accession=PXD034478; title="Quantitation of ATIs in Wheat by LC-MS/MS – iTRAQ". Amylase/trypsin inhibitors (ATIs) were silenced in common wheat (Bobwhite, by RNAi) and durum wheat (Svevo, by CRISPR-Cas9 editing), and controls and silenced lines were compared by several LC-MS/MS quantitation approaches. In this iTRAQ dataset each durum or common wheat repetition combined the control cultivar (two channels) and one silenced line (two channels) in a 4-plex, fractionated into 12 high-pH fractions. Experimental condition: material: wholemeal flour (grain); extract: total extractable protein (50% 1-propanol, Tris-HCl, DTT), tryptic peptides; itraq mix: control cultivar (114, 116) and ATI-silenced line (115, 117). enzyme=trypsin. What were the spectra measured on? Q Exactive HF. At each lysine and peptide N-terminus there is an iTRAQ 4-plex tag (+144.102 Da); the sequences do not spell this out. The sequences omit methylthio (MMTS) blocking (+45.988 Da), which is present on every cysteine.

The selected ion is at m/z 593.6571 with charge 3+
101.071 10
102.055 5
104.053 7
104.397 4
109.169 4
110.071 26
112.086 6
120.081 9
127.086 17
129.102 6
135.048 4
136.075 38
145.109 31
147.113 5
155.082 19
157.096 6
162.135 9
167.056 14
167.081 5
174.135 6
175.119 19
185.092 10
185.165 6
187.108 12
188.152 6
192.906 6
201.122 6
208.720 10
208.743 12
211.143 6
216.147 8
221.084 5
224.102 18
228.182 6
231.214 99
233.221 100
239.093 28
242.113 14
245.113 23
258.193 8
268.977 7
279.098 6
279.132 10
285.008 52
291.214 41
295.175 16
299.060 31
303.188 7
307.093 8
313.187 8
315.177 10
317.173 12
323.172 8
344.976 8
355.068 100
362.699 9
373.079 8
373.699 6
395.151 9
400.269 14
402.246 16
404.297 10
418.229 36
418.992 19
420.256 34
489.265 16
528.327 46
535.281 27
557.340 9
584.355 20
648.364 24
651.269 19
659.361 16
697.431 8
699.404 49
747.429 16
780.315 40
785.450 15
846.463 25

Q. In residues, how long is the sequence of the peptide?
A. 14 residues long.

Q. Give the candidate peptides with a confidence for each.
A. ALAQMSNATVIDEK
P(correct): 99%
Lower-ranked matches: nothing close

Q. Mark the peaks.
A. 291.214 [y1+]; 420.256 [y2+]; 535.281 [y3+]; 648.364 [y4+]; 747.429 [y5+]; 216.147 [b1+]; 400.269 [b3+]; 528.327 [b4+]; 659.361 [b5+]; 402.246 [y2-H2O+]; 188.152 [a1+]; 101.071 [imm(Q)]; 102.055 [imm(E)]; 104.053 [imm(M)]; 145.109 [cleaved tag]

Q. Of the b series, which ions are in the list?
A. b1, b3, b4 and b5.

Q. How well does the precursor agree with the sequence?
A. The mass error is +0.4 ppm, as the calculated m/z is 593.6569.

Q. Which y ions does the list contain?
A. y1, y2, y3, y4 and y5.